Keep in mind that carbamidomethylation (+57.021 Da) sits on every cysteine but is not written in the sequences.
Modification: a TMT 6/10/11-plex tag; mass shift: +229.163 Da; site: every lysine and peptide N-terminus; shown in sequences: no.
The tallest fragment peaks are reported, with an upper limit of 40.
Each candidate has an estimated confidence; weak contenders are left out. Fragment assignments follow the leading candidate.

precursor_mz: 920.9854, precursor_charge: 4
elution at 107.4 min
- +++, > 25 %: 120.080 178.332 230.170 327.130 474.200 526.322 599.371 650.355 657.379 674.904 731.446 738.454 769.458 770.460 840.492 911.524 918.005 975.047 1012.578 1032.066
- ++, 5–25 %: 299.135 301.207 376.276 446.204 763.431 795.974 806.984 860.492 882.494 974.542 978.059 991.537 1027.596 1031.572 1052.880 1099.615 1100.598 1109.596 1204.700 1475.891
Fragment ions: 526.322 = y5, 769.458 = y7, 840.492 = y8, 911.524 = y9, 1012.578 = y10, 1099.615 = y11, 301.207 = b1, 650.355 = b4, 763.431 = b5, 991.537 = b7, 674.904 = b8(2+), 731.446 = b9(2+), 795.974 = b10(2+), 860.492 = b11(2+), 918.005 = b12(2+), 974.542 = b13(2+), 1031.572 = b14(2+), 1109.596 = b16-18(2+), 120.080 = immonium F, 230.170 = tag ion, 975.047 = b13(2+) iso1, 1032.066 = b14(2+) iso1
Proposed peptides:
1. AFAMIIDKLEEDINSSMTNSTAASRPPVTL	0.99
Modified residues: only the fixed ones
Molecular formula: C154[13C]8H268N38[15N]2O52S2
Calculated monoisotopic mass: 3679.9207 Da
Share of listed intensity explained: 59%
Bonds covered: 17 of 29
Neutral mass: 3679.912 Da
Cleavage: one end was not made by the enzyme

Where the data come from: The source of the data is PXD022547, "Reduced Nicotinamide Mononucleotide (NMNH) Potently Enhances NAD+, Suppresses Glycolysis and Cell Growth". The sample originates from Homo sapiens. Conditions of this sample: material: cultured cells. Enzyme: trypsin. Instrument: Orbitrap Fusion Lumos (fragmentation by HCD).